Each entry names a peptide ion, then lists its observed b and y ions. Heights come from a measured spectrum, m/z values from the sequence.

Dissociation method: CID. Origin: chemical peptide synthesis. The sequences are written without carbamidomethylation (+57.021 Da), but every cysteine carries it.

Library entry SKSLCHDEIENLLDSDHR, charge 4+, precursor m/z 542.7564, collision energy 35
156.593[1] "y2++",
172.084[1] "y4+++",
175.119[2] "y1",
214.106[1] "y3++",
216.134[4] "b2",
238.451[1] "b6+++",
248.121[1] "y6+++",
257.622[5] "y4++",
303.166[1] "b3",
312.178[18] "y2",
315.136[7] "y5++",
357.174[3] "b6++",
357.503[3] "b9+++",
371.678[7] "y6++",
400.517[1] "b10+++",
404.539[1] "y10+++",
414.687[4] "b7++",
416.250[1] "b4",
427.205[4] "y3",
428.220[5] "y7++",
438.531[1] "b11+++",
447.553[1] "y11+++",
476.226[1] "b12+++",
479.208[3] "b8++",
485.241[4] "y8++",
514.237[19] "y4",
531.581[5] "y13+++",
535.750[7] "b9++",
549.762[1] "y9++",
552.263[1] "b14+++",
576.281[1] "b5",
581.274[1] "b15+++",
584.925[2] "y14+++",
600.272[8] "b10++",
606.304[7] "y10++",
619.616[1] "b16+++",
622.620[2] "y15+++",
629.264[84] "y5",
651.630[46] "y16+++",
657.293[76] "b11++",
665.302[2] "b17+++",
670.826[4] "y11++",
694.329[1] "y17+++",
713.835[100] "b12++",
728.339[8] "y12++",
742.348[20] "y6",
770.377[6] "b13++",
796.869[2] "y13++",
827.891[6] "b14++",
828.367[6] "b7",
855.432[2] "y7",
871.407[1] "b15++",
876.884[2] "y14++",
928.920[2] "b16++",
933.426[1] "y15++",
957.409[1] "b8",
969.475[1] "y8",
997.450[1] "b17++",
1070.494[1] "b9",
1098.517[1] "y9",
1199.536[1] "b10",
1211.601[1] "y10",
1313.579[1] "b11"

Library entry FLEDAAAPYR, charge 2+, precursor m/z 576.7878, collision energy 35
175.119[3] "y1",
261.160[30] "b2",
289.158[1] "y5++",
324.677[1] "y6++",
338.182[2] "y2",
382.190[1] "y7++",
390.202[13] "b3",
435.235[100] "y3",
446.712[5] "y8++",
503.254[4] "y9++",
505.229[18] "b4",
506.272[97] "y4",
647.304[52] "b6",
648.346[33] "y6",
718.341[58] "b7",
763.373[42] "y7",
815.393[2] "b8",
892.416[89] "y8",
978.457[3] "b9",
1005.500[3] "y9"

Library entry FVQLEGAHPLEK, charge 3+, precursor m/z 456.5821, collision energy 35
147.113[2] "y1",
195.123[1] "y3++",
247.144[27] "b2",
276.155[2] "y2",
312.179[3] "y5++",
347.698[2] "y6++",
375.203[16] "b3",
376.208[17] "y7++",
389.239[1] "y3",
440.730[10] "y8++",
441.727[11] "b8++",
486.292[8] "y4",
488.287[3] "b4",
490.253[1] "b9++",
497.272[50] "y9++",
546.795[1] "b10++",
561.301[100] "y10++",
610.835[17] "y11++",
611.317[12] "b11++",
617.329[3] "b5",
623.351[3] "y5",
674.351[1] "b6",
694.388[1] "y6",
745.388[1] "b7",
751.410[3] "y7",
880.452[3] "y8",
882.447[1] "b8",
993.536[1] "y9",
1092.584[1] "b10",
1121.595[1] "y10"

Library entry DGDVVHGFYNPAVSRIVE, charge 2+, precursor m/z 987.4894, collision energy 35
288.083[6] "b3",
360.213[1] "y3",
387.151[14] "b4",
486.219[10] "b5",
516.314[6] "y4",
574.309[2] "y10++",
601.267[2] "b11++",
603.346[48] "y5",
623.278[55] "b6",
676.354[1] "y12++",
680.300[21] "b7",
686.320[2] "b13++",
702.414[14] "y6",
744.883[35] "y13++",
773.452[11] "y7",
807.887[15] "b15++",
827.368[37] "b8",
843.952[13] "y15++",
870.504[82] "y8",
913.963[12] "b17++",
984.547[1] "y9",
990.432[5] "b9",
1104.474[34] "b10",
1147.611[55] "y10",
1201.527[2] "b11",
1272.564[7] "b12",
1294.679[26] "y11",
1351.700[100] "y12",
1371.633[14] "b13",
1458.665[9] "b14",
1488.759[29] "y13",
1587.828[4] "y14",
1614.766[1] "b15",
1801.923[1] "y16"

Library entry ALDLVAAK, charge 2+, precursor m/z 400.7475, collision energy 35
147.113[1] "y1",
185.128[28] "b2",
194.631[1] "y4++",
218.150[2] "y2",
289.187[6] "y3",
300.155[8] "b3",
308.687[1] "y6++",
365.229[2] "y7++",
388.255[7] "y4",
413.239[2] "b4",
501.340[8] "y5",
512.308[4] "b5",
583.345[2] "b6",
616.366[100] "y6",
654.382[2] "b7",
729.451[2] "y7"

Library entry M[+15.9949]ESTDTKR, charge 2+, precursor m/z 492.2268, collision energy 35
175.119[8] "y1",
260.148[3] "y4++",
277.085[54] "b2",
303.214[1] "y2",
354.188[4] "y6++",
364.117[12] "b3",
404.262[4] "y3",
405.171[3] "b7++",
418.709[3] "y7++",
465.165[10] "b4",
519.289[1] "y4",
580.192[2] "b5",
620.336[4] "y5",
681.240[2] "b6",
707.368[100] "y6",
809.335[3] "b7",
836.411[7] "y7"

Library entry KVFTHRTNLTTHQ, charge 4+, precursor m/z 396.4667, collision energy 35
147.076[34] "y1",
188.123[1] "b3++",
193.095[1] "y3++",
205.120[1] "b5+++",
228.171[2] "b2",
243.619[5] "y4++",
257.154[2] "b6+++",
284.135[8] "y2",
300.161[5] "y5++",
324.174[2] "y8+++",
328.851[5] "b8+++",
357.182[24] "y6++",
366.545[23] "b9+++",
369.860[26] "y9+++",
375.239[48] "b3",
385.183[100] "y3",
385.227[100] "b6++",
403.543[1] "y10+++",
407.706[8] "y7++",
452.565[20] "y11+++",
476.287[13] "b4",
479.597[25] "b12+++",
485.588[71] "y12+++",
485.757[71] "y8++",
486.231[65] "y4",
492.772[14] "b8++",
549.314[14] "b9++",
554.286[8] "y9++",
599.315[2] "y5",
599.838[2] "b10++",
604.810[7] "y10++",
613.346[1] "b5",
650.362[11] "b11++",
678.344[2] "y11++",
713.358[1] "y6",
718.891[1] "b12++",
769.447[1] "b6",
814.405[1] "y7",
870.494[1] "b7",
970.506[1] "y8"

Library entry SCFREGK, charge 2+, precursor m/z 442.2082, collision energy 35
147.113[8] "y1",
204.134[47] "y2",
245.143[2] "y4++",
248.070[26] "b2",
276.123[2] "b4++",
318.677[3] "y5++",
333.177[8] "y3",
369.155[4] "b6++",
395.138[5] "b3",
398.692[47] "y6++",
489.278[17] "y4",
551.240[14] "b4",
636.346[100] "y5",
680.282[97] "b5",
737.304[27] "b6",
796.377[3] "y6"